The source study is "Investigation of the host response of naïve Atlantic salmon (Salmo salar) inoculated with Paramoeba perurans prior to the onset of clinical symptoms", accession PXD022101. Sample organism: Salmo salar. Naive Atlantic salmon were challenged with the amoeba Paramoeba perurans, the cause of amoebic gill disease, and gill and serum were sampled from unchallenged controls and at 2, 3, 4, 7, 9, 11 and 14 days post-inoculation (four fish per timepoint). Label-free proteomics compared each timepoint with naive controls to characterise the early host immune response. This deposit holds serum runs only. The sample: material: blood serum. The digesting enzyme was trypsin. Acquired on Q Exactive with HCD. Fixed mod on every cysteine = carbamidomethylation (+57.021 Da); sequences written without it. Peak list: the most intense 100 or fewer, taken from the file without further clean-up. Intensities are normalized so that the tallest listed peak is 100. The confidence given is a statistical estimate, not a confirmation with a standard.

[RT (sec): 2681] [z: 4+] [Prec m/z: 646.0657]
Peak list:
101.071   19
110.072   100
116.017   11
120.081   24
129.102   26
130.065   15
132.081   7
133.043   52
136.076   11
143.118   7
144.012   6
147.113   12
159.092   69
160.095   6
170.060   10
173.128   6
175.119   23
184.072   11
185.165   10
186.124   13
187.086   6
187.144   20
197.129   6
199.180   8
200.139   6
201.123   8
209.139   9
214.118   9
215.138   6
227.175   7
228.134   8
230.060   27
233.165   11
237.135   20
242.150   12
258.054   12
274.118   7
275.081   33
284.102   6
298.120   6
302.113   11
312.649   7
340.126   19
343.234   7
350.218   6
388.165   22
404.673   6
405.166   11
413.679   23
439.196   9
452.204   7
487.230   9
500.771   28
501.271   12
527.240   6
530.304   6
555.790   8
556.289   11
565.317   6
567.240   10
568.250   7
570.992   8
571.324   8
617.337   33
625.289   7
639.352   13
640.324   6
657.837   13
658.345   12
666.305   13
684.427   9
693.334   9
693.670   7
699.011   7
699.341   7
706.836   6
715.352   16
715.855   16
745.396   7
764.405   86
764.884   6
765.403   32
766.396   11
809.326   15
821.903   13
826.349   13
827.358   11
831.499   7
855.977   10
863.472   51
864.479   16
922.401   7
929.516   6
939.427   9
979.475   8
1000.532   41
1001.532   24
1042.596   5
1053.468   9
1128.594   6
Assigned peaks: 110.072 immonium H; 764.405 y(6); 159.092 immonium W; 133.043 a(1); 863.472 y(7); 1000.532 y(8); 617.337 y(5); 275.081 b(2); 765.403 y(6)+i; 500.771 y(8)^2; 120.081 immonium F; 1001.532 y(8)+i; 175.119 y(1); 413.679 b(7)^2; 388.165 b(3); 237.135 internal VH; 340.126 internal HSD; 101.071 immonium Q; 864.479 y(7)+i; 715.855 y(11)^2+i; 715.352 y(11)^2; 809.326 b(7)-NH3; 826.349 b(7); 657.837 y(10)^2; 821.903 y(13)^2; 186.124 internal NV-CO; 501.271 y(8)^2+i; 258.054 b(2)-NH3; 556.289 y(9)-NH3^2; 302.113 internal DW; 405.166 b(7)-NH3^2; 827.358 b(7)+i; 214.118 internal NV; 939.427 b(8); 1053.468 b(9); 209.139 internal VH-CO; 487.230 b(4); 439.196 internal VHSD; 228.134 internal NL; 979.475 y(16)^2; 555.790 y(9)-H2O^2; 312.649 b(5)^2; 699.341 y(17)^3+i; 699.011 y(17)^3; 922.401 b(8)-NH3; 274.118 internal DW-CO; 625.289 b(11)-H2O^2; 452.204 internal WQH; 764.884 y(12)^2; 160.095 immonium W+i; 404.673 b(7)-H2O^2; 1128.594 y(9); 350.218 internal LVH; 706.836 y(11)-NH3^2; 527.240 b(9)^2; 530.304 y(4); 200.139 internal NL-CO
First choice: CNLVHSDINVDWQHVFSQNLR
ID confidence: 99%
Mods: only the fixed ones
Elemental formula: C112H169N35O34S
Monoisotopic mass: 2580.2292 Da
Precursor error: +1.7 ppm
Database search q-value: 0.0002
From protein: Apolipoprotein B-100 (apoba, A0A1S3SQ44)
Location: 3914-3934